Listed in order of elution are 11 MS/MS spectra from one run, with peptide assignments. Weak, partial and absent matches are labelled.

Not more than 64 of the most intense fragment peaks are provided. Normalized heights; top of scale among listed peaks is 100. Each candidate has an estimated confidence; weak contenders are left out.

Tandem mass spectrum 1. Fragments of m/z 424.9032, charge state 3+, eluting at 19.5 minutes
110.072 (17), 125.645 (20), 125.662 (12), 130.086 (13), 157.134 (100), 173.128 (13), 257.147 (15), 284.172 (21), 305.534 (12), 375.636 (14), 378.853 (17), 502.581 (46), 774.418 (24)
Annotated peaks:
mz,ion
284.172,y2 +HK
257.147,b4^2
130.086,y1-17
110.072,immonium H
Ranked matches:
* QLDRNLTFHK at M+1 60%

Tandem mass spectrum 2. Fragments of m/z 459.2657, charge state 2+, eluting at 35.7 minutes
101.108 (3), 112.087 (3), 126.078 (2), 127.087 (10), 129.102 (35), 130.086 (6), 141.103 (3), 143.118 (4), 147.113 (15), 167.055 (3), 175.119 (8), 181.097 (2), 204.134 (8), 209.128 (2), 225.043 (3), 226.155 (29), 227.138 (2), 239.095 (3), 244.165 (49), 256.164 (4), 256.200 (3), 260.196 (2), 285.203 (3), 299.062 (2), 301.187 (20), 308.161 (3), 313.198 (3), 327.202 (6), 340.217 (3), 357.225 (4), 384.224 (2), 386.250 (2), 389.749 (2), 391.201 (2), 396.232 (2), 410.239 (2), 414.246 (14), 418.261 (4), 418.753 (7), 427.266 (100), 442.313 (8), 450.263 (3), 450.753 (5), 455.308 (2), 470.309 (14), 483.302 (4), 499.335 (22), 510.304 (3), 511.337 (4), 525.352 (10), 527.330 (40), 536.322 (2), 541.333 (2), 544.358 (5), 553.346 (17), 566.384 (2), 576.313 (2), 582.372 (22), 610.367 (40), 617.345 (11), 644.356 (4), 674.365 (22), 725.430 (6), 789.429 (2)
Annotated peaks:
mz,ion
147.113,y1 +K
244.165,y2 +P
391.201,y3 +M[+15.9949]
313.198,b2 +[+57.0215]-RV
414.246,b3 +T
527.330,b4 +I
674.365,b5 +M[+15.9949]
129.102,y1-18
130.086,y1-17
226.155,y2-18
227.138,y2-17
327.202,y3-64
541.333,y5-64
396.232,b3-18
510.304,b4-17
610.367,b5-64
285.203,a2
386.250,a3
499.335,a4
427.266,p-64^2
450.263,p-18^2
450.753,p-17^2
101.108,immonium K
112.087,immonium R-17
Ranked matches:
* [+57.0215]-RVTIM[+15.9949]PK 70%

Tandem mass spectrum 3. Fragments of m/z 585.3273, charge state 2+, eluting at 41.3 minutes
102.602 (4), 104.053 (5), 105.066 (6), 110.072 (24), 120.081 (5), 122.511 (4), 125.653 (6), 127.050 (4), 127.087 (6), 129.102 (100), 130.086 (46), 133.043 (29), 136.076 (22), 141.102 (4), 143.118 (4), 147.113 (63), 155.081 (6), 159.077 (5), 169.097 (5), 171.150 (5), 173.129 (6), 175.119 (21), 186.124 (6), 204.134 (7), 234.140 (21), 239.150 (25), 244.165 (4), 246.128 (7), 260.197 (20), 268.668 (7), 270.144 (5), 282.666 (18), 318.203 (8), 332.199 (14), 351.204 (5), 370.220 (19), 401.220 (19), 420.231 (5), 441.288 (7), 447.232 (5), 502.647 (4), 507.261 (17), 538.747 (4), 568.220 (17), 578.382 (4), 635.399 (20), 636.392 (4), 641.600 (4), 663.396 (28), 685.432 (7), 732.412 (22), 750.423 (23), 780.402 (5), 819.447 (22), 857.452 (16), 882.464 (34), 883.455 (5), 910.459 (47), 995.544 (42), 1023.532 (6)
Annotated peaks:
mz,ion
147.113,y1 +K
260.197,y2 +I
420.231,y3 +C[+57.0215]
507.261,y4 +S
857.452,y8
370.220,b3 +[+57.0215]-VRG
282.666,b5^2 +PP
663.396,b6 +V
332.199,b6^2
750.423,b7 +S
910.459,b8 +C[+57.0215]
1023.532,b9 +I
130.086,y1-17
995.544,y9-18
732.412,b7-18
129.102,a1
635.399,a6
882.464,a8
127.087,internal GP-28
155.081,internal GP
351.204,internal GPPV
133.043,immonium C(cam)
Ranked matches:
* [+57.0215]-VRGPPVSC[+57.0215]IK 70%

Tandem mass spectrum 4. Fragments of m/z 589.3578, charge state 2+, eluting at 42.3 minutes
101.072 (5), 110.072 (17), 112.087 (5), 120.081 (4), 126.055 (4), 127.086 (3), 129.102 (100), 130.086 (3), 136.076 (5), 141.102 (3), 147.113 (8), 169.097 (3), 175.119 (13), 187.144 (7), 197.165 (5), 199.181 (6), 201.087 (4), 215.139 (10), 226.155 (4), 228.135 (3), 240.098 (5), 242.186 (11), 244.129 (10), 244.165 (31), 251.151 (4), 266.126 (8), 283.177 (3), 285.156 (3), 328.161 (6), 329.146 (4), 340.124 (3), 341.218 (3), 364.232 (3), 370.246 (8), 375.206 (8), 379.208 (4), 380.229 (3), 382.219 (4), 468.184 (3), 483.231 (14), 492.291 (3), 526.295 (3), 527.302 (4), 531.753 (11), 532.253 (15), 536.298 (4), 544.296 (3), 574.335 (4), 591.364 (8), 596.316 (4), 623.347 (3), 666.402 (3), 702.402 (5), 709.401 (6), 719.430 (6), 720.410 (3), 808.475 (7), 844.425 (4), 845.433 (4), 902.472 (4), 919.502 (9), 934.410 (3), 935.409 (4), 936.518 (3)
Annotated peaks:
mz,ion
483.231,y4
596.316,y5 +L
709.401,y6 +L
808.475,y7 +V
936.518,y8 +Q
242.186,b2 +LK
370.246,b3 +Q
201.087,y2-17
328.161,y3-18
329.146,y3-17
919.502,y8-17
101.072,immonium Q
110.072,immonium H
Ranked matches:
* LKQVLLHQQA 99%
Mods: none
Elemental formula: C53H92N16O14
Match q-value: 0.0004
From protein: Lactotransferrin (LTF, P02788)
Taxon: Homo sapiens

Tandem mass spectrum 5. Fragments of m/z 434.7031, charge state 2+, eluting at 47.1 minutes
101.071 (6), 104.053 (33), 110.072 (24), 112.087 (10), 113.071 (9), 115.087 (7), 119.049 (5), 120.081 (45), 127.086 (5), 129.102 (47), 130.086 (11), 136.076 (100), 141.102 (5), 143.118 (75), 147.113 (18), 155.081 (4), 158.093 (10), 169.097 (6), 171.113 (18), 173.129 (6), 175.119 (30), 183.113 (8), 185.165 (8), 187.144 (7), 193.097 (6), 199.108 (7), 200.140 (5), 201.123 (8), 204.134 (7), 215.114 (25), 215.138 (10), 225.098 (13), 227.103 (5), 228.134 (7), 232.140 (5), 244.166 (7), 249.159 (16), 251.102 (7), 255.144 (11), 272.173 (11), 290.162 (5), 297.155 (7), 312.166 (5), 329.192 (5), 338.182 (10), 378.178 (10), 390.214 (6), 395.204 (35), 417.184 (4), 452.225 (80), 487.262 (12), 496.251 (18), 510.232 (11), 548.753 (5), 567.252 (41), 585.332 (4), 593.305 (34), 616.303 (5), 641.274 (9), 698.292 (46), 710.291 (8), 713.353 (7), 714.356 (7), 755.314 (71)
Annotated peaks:
mz,ion
175.119,y1 +R
338.182,y2 +Y
395.204,y3 +G
567.252,y4 +D[+57.0215]
698.292,y5 +M
755.314,y6 +G
171.113,b2 +LG
158.093,y1-17
378.178,y3-17
143.118,a2
104.053,immonium M
112.087,immonium R-17
136.076,immonium Y
Ranked matches:
* LGMD[+57.0215]GYR 60%
* [+57.0215]-LGMDGYR 10%
The doubt is over which residue is modified.

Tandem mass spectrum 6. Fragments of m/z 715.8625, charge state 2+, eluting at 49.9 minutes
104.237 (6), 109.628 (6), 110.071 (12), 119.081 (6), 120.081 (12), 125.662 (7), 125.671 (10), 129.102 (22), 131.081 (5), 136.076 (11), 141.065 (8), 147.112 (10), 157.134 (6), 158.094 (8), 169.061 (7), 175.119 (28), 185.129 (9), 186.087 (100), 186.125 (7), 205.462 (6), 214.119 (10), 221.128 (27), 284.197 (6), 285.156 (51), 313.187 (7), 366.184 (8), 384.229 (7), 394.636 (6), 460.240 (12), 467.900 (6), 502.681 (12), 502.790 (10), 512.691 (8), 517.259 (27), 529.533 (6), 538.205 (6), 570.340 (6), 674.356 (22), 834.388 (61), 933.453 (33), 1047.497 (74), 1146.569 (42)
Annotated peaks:
mz,ion
175.119,y1 +R
674.356,y6
834.388,y7 +C[+57.0215]
933.453,y8 +V
1047.497,y9 +N
1146.569,y10 +V
186.087,b2 +AN
285.156,b3 +V
169.061,b2-17
158.094,a2
186.125,internal NV-28
214.119,internal NV
313.187,internal NVV
Ranked matches:
* ANVVNVC[+57.0215]GNQSIR 99%
Mods: carbamidomethylation on C7
Elemental formula: C57H99N21O20S
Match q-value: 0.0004
From protein: Eosinophil cationic protein (RNASE3, P12724)
Taxon: Homo sapiens

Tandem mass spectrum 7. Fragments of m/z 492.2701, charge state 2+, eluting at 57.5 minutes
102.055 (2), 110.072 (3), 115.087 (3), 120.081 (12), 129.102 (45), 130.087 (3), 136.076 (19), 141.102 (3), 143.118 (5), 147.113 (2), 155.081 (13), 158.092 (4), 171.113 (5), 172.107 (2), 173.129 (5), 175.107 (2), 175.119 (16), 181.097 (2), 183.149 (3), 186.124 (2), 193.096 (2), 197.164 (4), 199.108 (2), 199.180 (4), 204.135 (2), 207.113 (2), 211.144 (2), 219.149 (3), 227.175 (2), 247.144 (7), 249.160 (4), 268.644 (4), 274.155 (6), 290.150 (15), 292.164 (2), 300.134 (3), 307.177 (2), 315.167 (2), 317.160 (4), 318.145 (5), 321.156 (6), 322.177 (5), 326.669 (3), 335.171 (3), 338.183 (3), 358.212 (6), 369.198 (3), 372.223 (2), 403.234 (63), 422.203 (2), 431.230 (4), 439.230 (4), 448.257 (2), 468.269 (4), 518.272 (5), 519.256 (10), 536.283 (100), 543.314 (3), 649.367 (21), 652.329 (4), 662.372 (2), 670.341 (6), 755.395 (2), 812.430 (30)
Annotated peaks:
mz,ion
175.119,y1 +R
338.183,y2 +Y
439.230,y3 +T
536.283,y4 +P
268.644,y4^2
649.367,y5 +L
812.430,y6 +Y
172.107,b1 +[+43.0058]-K
335.171,b2 +Y
448.257,b3 +L
158.092,y1-17
321.156,y2-17
422.203,y3-17
518.272,y4-18
519.256,y4-17
317.160,b2-18
318.145,b2-17
431.230,b3-17
315.167,b5-17^2
307.177,a2
171.113,internal PT-28
181.097,internal PT-18
183.149,internal LP-28
199.108,internal PT
211.144,internal LP
136.076,immonium Y
Ranked matches:
* [+43.0058]-KYLPTYR 90%
Mods: carbamylation on the N-terminus
Elemental formula: C46H70N12O12
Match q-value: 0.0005
From protein: Myeloperoxidase (MPO, P05164)
Taxon: Homo sapiens

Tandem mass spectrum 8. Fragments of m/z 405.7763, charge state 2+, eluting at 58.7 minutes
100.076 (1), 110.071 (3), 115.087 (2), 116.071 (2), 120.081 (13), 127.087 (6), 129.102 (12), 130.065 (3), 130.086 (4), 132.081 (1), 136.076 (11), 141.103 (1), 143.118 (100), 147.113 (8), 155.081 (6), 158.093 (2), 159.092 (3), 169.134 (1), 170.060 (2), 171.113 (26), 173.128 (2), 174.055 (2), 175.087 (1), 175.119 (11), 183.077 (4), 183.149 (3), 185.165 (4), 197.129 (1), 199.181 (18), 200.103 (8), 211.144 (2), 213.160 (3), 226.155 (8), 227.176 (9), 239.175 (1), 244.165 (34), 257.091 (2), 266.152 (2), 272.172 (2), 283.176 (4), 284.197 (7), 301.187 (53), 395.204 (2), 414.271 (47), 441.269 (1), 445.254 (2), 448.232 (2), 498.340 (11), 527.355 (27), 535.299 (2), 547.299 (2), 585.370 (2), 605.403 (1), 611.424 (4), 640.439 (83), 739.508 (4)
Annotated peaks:
mz,ion
147.113,y1 +K
244.165,y2 +P
301.187,y3 +G
414.271,y4 +L
527.355,y5 +I
640.439,y6 +L
739.508,y7 +V
171.113,b2 +AV
284.197,b3 +L
129.102,y1-18
130.086,y1-17
226.155,y2-18
283.176,y3-18
143.118,a2
127.087,internal GP-28
155.081,internal GP
185.165,internal VL-28
199.181,internal LI-28
213.160,internal VL
227.176,internal LI
Ranked matches:
* AVLILGPK 99%
Mods: none
Elemental formula: C39H71N9O9
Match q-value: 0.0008
From protein: BPI fold-containing family B member 1 (BPIFB1, Q8TDL5)
Taxon: Homo sapiens

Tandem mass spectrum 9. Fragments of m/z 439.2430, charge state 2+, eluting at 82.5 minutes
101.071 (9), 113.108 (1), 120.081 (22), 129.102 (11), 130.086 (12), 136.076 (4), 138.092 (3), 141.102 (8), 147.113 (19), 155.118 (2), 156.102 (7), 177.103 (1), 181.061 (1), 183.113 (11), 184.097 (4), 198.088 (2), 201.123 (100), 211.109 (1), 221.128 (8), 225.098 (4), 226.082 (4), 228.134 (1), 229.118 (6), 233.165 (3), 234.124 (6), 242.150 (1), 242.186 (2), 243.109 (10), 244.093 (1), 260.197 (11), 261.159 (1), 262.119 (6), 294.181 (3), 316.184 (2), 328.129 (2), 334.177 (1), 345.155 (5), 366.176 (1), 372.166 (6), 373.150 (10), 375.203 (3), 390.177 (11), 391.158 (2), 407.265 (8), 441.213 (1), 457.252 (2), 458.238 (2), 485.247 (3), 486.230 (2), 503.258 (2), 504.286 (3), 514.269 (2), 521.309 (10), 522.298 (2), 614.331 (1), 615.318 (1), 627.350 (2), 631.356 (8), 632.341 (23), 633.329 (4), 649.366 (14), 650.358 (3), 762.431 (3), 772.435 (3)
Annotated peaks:
mz,ion
147.113,y1 +K
260.197,y2 +I
228.134,b2 +[+43.0058]-AL
375.203,b3 +F
503.258,b4 +Q
129.102,y1-18
130.086,y1-17
242.186,y2-18
632.341,y5-18
633.329,y5-17
485.247,b4-18
486.230,b4-17
101.071,immonium Q
120.081,immonium F
Ranked matches:
* [+43.0058]-ALFQDIK 85%
* DLQNFLK 10%
Another sequence also explains some of the peaks.
Mods: carbamylation on the N-terminus
Elemental formula: C40H64N10O12
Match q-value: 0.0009
From protein: Ferritin light chain (FTL, P02792)
Taxon: Homo sapiens

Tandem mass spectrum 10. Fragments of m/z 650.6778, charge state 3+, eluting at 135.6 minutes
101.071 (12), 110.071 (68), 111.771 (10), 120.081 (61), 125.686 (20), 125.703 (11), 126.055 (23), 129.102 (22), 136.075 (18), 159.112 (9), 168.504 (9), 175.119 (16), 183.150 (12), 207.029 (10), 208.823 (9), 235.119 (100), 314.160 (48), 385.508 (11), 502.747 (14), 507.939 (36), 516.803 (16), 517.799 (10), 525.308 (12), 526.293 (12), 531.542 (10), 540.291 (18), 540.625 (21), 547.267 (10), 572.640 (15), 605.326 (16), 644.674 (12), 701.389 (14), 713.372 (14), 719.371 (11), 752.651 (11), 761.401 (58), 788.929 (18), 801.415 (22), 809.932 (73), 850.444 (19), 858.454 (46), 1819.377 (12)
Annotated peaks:
mz,ion
175.119,y1 +R
526.293,y8^2
761.401,y12^2
809.932,y13^2 +P
540.291,y13^3
858.454,y14^2 +P
572.640,y14^3
235.119,b2 +HP
314.160,b3-18
605.326,b6-18
801.415,b14-18^2
644.674,p-18^3
101.071,immonium Q
110.071,immonium H
120.081,immonium F
540.625,y13^3+i
Ranked matches:
* HPPPPPFQ[+0.9840]NQQRPPRR 50%
* HPPPPPFQN[+0.9840]QQRPPRR 15%
* HPPPPPFQNQ[+0.9840]QRPPRR 10%
* HPPPPPFQNQQ[+0.9840]RPPRR 5%
The doubt is over which residue is modified.

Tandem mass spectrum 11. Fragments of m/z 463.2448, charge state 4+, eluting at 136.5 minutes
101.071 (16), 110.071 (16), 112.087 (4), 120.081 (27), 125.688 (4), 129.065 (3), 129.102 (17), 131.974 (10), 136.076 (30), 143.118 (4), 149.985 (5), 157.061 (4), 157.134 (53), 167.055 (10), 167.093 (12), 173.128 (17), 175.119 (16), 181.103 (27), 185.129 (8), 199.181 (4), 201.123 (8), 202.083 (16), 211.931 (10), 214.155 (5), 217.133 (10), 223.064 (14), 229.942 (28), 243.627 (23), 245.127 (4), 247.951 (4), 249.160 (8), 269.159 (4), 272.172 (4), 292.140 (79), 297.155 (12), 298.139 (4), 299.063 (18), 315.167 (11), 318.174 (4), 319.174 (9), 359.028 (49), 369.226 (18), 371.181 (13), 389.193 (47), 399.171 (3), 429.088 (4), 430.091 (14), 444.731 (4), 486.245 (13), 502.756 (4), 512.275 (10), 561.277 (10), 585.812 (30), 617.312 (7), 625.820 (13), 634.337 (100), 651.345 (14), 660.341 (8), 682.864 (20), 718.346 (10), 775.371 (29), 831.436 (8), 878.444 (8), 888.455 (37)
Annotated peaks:
mz,ion
175.119,y1 +R
272.172,y2 +P
369.226,y3 +P
512.275,y8^2
585.812,y9^2 +F
634.337,y10^2 +P
682.864,y11^2 +P
292.140,b2 +H[+57.0215]P
389.193,b3 +P
486.245,b4 +P
243.627,b4^2
625.820,y10-17^2
371.181,b3-18
167.093,a1
217.133,internal PF-28
245.127,internal PF
101.071,immonium Q
110.071,immonium H
112.087,immonium R-17
120.081,immonium F
Ranked matches:
* H[+57.0215]PPPPPFQNQQRPPR 65%
* [+57.0215]-HPPPPPFQNQQRPPR 5%
The doubt is over which residue is modified.

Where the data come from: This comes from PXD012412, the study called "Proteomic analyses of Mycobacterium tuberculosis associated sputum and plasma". Species listed for the study: Mycobacterium tuberculosis and Homo sapiens. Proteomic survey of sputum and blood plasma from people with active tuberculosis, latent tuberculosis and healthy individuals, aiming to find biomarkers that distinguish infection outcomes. Sample details: extract: FASP tryptic digest. Digestion enzyme: trypsin. Peptides were fragmented with HCD and the spectra were recorded on Q Exactive.